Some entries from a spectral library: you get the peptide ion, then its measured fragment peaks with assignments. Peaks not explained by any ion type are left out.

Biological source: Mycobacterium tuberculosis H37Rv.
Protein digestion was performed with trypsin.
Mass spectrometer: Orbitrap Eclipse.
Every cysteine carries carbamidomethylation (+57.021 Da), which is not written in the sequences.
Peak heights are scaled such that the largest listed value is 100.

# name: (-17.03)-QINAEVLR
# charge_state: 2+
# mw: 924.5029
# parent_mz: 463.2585
701.394=27 y6
684.366=24 y6-NH3
587.353=60 y5
516.316=92 y4
498.304=20 y4-H2O
387.272=72 y3
339.167=100 b3
299.174=17 int INA
288.203=53 y2
225.125=23 b2
197.128=79 a2
175.119=62 y1
158.092=18 y1-NH3
Confidence: 0.99